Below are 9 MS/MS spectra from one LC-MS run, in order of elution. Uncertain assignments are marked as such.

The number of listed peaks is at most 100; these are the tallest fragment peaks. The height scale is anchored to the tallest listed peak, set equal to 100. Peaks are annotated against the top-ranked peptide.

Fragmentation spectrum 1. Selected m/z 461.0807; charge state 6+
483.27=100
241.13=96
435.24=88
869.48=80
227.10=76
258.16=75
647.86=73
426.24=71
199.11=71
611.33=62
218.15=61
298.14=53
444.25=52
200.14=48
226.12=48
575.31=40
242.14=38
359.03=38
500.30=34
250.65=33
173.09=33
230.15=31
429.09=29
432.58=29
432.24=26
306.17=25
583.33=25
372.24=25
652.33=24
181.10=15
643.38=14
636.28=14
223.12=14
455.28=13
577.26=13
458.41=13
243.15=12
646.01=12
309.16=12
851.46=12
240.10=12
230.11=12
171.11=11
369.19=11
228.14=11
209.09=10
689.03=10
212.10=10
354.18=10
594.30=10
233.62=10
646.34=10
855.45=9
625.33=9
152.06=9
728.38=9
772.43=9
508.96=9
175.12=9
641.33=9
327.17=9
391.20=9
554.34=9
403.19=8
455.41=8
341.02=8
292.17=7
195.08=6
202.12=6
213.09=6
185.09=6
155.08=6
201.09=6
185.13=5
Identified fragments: none made
ID: no confident match

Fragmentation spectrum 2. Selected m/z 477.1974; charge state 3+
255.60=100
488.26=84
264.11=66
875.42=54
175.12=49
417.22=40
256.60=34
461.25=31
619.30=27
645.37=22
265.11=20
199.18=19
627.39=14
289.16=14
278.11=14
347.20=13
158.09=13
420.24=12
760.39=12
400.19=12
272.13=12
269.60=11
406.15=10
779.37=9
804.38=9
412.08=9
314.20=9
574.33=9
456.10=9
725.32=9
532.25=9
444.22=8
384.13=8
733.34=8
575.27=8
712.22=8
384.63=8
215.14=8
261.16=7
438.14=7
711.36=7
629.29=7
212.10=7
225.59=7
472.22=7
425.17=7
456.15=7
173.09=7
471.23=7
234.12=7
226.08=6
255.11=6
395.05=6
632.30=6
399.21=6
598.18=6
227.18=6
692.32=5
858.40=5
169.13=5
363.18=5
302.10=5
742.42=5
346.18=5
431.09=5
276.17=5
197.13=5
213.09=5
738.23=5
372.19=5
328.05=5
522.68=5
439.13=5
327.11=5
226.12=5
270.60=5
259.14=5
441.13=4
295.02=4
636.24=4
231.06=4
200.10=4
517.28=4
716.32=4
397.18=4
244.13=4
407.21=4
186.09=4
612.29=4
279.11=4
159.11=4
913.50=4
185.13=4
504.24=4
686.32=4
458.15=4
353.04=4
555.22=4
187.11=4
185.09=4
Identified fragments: none made
ID: unidentified

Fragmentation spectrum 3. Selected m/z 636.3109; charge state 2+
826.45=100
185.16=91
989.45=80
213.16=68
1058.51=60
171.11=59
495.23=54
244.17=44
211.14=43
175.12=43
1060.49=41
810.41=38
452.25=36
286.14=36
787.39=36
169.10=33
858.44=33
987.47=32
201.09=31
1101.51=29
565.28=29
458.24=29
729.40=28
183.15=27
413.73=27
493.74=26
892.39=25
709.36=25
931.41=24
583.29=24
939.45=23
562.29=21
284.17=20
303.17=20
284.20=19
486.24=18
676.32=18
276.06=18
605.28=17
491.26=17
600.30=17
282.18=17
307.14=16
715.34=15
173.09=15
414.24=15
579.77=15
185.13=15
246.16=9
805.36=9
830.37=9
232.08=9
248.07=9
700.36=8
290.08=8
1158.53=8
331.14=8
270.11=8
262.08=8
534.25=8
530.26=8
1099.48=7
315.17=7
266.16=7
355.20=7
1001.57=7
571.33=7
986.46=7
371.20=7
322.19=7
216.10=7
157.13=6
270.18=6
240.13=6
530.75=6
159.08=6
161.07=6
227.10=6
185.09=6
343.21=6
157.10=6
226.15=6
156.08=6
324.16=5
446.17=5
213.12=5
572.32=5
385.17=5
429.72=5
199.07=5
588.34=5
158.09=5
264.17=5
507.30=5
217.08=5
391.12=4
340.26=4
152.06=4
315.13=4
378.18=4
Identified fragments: y1-NH3+ = 158.09 | y1+ = 175.12 | a2+ = 183.15 | b2+ = 211.14 | y2+ = 246.16 | b3-H2O+ = 264.17 | b3+ = 282.18 | y9++ = 495.23 | y10++ = 530.75 | y4+ = 534.25 | y5+ = 605.28 | y6+ = 676.32 | y7+ = 805.36 | y8+ = 892.39 | y9+ = 989.45 | y10+ = 1060.49
ID: LPAPSEAAC[+57.0215]QAR with an M+1 precursor (confidence 90%)
Formula: C52H87N17O18S
Apparently also in the isolation window: VLAEASEISSHK/2 at m/z 635.83, with b2+ = 213.16 | y2+ = 284.17 | b3+ = 284.20 | y3+ = 371.20 | y4+ = 458.24 | y6+ = 700.36 | y7+ = 787.39 | y8+ = 858.44 | y9+ = 987.47 | y10+ = 1058.51

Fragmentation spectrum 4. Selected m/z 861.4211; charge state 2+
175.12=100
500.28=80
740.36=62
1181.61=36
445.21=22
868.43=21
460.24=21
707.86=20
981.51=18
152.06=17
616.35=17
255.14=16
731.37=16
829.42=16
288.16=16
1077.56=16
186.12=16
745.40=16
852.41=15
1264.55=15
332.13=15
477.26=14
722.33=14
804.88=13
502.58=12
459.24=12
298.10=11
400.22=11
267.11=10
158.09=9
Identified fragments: none made
ID: unidentified

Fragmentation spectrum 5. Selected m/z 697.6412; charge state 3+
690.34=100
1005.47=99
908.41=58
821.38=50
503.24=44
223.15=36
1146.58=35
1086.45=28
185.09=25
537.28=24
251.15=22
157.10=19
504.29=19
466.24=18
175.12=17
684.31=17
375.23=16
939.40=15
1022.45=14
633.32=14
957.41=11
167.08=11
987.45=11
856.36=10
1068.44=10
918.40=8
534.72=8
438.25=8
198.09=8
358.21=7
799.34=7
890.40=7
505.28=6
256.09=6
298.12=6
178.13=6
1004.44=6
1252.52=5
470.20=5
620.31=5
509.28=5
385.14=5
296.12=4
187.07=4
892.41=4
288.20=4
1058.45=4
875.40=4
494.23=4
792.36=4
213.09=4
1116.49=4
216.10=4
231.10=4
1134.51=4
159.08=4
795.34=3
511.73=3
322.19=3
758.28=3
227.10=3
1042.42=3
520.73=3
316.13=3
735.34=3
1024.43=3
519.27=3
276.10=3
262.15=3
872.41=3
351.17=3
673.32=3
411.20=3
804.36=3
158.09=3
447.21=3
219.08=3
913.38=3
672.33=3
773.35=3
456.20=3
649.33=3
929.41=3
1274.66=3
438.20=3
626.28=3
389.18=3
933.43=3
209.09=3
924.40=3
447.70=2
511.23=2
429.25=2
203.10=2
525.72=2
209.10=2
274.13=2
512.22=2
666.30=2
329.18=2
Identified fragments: none made
ID: none found

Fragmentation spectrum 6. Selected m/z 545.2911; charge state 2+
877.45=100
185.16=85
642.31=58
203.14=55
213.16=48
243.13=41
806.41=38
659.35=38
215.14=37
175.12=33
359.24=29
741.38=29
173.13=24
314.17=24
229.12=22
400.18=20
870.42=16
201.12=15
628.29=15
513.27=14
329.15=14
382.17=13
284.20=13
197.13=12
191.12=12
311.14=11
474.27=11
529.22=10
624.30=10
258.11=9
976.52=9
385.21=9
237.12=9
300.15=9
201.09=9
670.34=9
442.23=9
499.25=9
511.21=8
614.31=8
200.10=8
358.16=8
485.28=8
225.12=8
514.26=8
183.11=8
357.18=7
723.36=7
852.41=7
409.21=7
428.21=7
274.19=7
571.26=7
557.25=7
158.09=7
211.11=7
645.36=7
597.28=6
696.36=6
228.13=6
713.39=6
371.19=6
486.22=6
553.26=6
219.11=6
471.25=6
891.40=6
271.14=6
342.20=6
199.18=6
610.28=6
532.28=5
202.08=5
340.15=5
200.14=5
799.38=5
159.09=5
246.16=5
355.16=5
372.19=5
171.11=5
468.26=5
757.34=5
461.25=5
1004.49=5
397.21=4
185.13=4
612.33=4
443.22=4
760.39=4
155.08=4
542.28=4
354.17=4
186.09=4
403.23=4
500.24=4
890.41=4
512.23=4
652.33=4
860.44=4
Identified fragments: none made
ID: no peptide assigned
Several fragments fit a peptide of similar m/z: LVAFNADLAR/2 at m/z 545.31, with y1+ = 175.12 | b2+ = 213.16 | y2+ = 246.16 | b3+ = 284.20 | y3+ = 359.24 | y4+ = 474.27 | y6+ = 659.35 | y7+ = 806.41 | y8+ = 877.45 | y9+ = 976.52

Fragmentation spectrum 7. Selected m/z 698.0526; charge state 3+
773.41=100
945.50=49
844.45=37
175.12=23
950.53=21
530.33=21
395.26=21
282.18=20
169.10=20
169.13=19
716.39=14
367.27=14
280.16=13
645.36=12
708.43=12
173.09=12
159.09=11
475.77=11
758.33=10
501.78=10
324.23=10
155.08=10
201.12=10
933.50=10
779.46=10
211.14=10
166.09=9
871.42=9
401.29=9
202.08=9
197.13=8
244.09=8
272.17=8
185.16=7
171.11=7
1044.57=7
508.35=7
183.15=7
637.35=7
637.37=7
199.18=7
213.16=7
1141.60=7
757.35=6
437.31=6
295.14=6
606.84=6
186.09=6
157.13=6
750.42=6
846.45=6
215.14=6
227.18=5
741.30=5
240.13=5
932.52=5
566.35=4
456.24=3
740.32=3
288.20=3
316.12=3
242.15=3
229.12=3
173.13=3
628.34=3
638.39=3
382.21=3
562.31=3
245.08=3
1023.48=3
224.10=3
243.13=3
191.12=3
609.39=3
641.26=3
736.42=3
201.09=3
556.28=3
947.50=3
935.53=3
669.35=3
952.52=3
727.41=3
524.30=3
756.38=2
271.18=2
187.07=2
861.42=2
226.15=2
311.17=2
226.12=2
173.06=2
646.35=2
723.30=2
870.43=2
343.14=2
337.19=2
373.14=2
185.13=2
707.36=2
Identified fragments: none made
ID: unassigned
Several fragments fit a peptide of similar m/z: APLIIEAANGPVTAGADEILR/3 at m/z 697.72, with b2+ = 169.10 | y1+ = 175.12 | b3+ = 282.18 | y2+ = 288.20 | b4+ = 395.26 | y3+ = 401.29 | b5+ = 508.35 | y4+ = 530.33 | y5+ = 645.36 | b7+ = 708.43 | y6+ = 716.39 | y7+ = 773.41 | b8+ = 779.46 | y8+ = 844.45 | y9+ = 945.50 | b10+ = 950.53 | y10+ = 1044.57

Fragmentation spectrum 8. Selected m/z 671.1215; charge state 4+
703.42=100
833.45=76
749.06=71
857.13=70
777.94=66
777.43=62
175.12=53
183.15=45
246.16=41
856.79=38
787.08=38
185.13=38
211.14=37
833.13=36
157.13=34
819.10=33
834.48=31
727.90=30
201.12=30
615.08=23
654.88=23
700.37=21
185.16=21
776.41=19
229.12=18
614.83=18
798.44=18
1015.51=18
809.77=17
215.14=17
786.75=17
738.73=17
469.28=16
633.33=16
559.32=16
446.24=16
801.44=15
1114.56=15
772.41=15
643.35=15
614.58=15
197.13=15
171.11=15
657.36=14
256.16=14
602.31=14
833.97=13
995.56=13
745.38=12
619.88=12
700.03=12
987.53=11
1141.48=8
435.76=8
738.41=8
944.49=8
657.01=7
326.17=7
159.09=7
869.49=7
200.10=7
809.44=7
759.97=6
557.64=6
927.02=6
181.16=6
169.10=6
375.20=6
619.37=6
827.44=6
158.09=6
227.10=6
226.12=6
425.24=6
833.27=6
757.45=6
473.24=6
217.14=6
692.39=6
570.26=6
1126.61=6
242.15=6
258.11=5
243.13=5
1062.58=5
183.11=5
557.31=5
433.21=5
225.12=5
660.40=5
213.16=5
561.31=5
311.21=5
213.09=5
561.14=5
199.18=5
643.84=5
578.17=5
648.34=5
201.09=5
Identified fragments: none made
ID: no confident match

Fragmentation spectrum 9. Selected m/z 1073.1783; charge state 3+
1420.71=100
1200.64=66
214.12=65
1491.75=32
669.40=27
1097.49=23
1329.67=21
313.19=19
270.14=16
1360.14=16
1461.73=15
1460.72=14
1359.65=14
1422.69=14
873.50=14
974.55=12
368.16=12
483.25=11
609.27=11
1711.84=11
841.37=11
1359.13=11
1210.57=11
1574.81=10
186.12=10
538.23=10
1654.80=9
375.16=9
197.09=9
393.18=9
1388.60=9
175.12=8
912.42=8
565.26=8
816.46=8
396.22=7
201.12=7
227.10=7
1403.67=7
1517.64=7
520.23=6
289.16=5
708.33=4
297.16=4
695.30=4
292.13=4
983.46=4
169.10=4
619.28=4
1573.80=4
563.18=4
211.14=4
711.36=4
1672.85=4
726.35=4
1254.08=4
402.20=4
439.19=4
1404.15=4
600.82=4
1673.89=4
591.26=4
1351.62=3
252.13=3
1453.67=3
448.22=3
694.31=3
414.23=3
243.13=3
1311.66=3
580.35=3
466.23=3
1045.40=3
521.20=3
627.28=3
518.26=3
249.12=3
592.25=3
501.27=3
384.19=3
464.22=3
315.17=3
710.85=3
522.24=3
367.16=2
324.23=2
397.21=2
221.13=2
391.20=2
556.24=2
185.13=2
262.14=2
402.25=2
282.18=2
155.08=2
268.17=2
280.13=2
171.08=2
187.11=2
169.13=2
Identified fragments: none made
ID: not identified

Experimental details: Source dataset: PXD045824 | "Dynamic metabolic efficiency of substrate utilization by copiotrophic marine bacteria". The study's record names Alteromonas macleodii and Ruegeria pomeroyi DSS-3. Experimental condition: strain: DSS-3; material: cells; medium: acetate. The digest was prepared with trypsin. Spectra were acquired on Orbitrap Fusion.